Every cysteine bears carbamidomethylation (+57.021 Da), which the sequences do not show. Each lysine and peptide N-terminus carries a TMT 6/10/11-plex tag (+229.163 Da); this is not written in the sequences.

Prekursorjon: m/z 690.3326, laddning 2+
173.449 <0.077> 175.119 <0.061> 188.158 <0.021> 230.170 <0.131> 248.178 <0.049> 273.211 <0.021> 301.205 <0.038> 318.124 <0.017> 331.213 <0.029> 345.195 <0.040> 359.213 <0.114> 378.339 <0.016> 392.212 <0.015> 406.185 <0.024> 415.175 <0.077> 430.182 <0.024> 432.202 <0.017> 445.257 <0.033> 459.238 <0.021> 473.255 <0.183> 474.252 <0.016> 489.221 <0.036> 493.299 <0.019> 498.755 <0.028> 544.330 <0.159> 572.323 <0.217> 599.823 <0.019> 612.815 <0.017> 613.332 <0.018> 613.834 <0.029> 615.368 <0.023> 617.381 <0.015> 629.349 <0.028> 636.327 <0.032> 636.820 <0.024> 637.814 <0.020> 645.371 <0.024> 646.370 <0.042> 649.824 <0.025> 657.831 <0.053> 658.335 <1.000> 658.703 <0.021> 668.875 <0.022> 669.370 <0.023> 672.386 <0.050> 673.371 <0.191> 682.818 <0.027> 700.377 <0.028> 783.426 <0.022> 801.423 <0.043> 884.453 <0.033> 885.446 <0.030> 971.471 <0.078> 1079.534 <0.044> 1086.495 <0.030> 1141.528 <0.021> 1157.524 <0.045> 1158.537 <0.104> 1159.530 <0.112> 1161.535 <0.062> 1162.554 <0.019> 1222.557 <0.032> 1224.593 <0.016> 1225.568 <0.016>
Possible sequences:
1) DGAVQTM(ox)PCR - 0.99
Monoisotopic mass: 1378.6536 Da; Share of listed intensity explained: 55%; Bond coverage: 7 of 9; Residues whose order the peaks leave open: G2-A3, P8-C9
Annotated peaks:
- 175.119: y1+
- 432.202: y3+
- 345.195: b1+
- 473.255: b3+
- 572.323: b4+
- 700.377: b5+
- 801.423: b6+
- 318.124: y2-NH3+
- 415.175: y3-NH3+
- 971.471: y9-CH4SO+
- 783.426: b6-H2O+
- 445.257: a3+
- 544.330: a4+
- 672.386: a5+
- 658.335: precursor-CH4SO++
- 230.170: whole tag

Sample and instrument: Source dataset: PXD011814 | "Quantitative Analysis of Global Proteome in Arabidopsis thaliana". The sample analysed here came from Arabidopsis thaliana. Conditions of this sample: material: seedling. Proteolysis: trypsin. Instrument = Q Exactive; fragmentation = HCD.